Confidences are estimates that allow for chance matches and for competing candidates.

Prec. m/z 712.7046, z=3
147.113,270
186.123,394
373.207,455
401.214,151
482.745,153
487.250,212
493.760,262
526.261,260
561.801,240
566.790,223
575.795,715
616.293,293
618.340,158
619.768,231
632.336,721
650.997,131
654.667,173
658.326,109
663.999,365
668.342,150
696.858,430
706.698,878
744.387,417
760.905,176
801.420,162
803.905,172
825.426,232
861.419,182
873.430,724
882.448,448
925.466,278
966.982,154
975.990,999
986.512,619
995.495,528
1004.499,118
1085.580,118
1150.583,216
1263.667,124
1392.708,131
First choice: GKTKDRDYSVLEKENPEK [confident]
Formula: C91H150N26O33; Error: +2.9 ppm; Matched intensity: 89%; Bond coverage: 14 of 17; Source protein: E3 ubiquitin-protein ligase RBBP6 (RBBP6, Q7Z6E9); Taxon: Homo sapiens; Observed mass: 2135.092 Da
Labelled peaks: y1 +K (147.11), y3 +PE (373.21), y4 +N (487.25), y5 +E (616.29), y6 +K (744.39), y7 +E (873.43), y8 +L (986.51), y8++ (493.76), y9 +V (1085.58), y11++ +YS (668.34), y13++ +RD (803.91), y14++ +D (861.42), y15++ +K (925.47), y16++ +T (975.99), y16+++ (651.00), b2 +GK (186.12), b7 (801.42), b7++ (401.21), b8++ +Y (482.75), b9++ +S (526.26), b10 +V (1150.58), b10++ (575.80), b11 +L (1263.67), b11++ (632.34), b12 +E (1392.71), b12++ (696.86), b13++ +K (760.91), b14++ +E (825.43), b15++ +N (882.45), b17++ +PE (995.50), y16-H2O++ (966.98), b10-H2O++ (566.79), precursor-H2O+++ (706.70)

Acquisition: The sample under study is from Homo sapiens. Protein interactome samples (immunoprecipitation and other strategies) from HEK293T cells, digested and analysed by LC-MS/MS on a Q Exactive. Experimental condition: strain: HEK293T; material: cells. The enzyme used for digestion was trypsin. For these spectra the fragmentation method was HCD.